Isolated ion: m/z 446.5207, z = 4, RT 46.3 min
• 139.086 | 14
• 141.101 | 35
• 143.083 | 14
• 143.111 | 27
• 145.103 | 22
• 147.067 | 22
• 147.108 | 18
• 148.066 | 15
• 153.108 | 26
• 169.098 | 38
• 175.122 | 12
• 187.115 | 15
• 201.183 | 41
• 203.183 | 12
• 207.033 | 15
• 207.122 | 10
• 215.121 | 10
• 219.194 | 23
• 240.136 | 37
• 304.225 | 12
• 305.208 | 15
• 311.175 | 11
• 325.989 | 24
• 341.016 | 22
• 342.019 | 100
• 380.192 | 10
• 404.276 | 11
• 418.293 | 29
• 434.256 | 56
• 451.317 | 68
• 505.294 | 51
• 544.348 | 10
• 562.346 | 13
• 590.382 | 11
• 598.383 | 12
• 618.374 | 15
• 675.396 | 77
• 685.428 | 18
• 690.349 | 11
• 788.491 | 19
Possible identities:
* [iTRAQ8plex]-EALGIPAAASFK[iTRAQ8plex] (0.99)
Mods: an iTRAQ 8-plex tag on the N-terminus and an iTRAQ 8-plex tag on K12
Calculated monoisotopic mass: 1782.0501 Da
Cleavages seen: 8 of 11
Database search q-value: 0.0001
Protein's organism: Homo sapiens
Stretches of unproven order: P6-A9
Ion assignments:
• 139.086 | 14 ?
• 141.101 | 35 ?
• 143.083 | 14 ?
• 143.111 | 27 ?
• 145.103 | 22 ?
• 147.067 | 22 ?
• 147.108 | 18 ?
• 148.066 | 15 ?
• 153.108 | 26 ?
• 169.098 | 38 ?
• 175.122 | 12 ?
• 187.115 | 15 ?
• 201.183 | 41 ?
• 203.183 | 12 ?
• 207.033 | 15 ?
• 207.122 | 10 ?
• 215.121 | 10 ?
• 219.194 | 23 ?
• 240.136 | 37 PAA internal
• 304.225 | 12 ?
• 305.208 | 15 ?
• 311.175 | 11 ?
• 325.989 | 24 ?
• 341.016 | 22 ?
• 342.019 | 100 ?
• 380.192 | 10 ?
• 404.276 | 11 ?
• 418.293 | 29 ?
• 434.256 | 56 b1
• 451.317 | 68 y1
• 505.294 | 51 b2
• 544.348 | 10 ?
• 562.346 | 13 ?
• 590.382 | 11 a3
• 598.383 | 12 y2
• 618.374 | 15 b3
• 675.396 | 77 b4
• 685.428 | 18 y3
• 690.349 | 11 ?
• 788.491 | 19 b5

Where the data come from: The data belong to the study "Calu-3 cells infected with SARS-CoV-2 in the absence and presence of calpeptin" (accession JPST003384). The specimen is from Homo sapiens. Conditions of this sample: strain: Calu-3; material: cells. Peptides were produced with trypsin as the protease. The instrument in this experiment was TripleTOF 5600.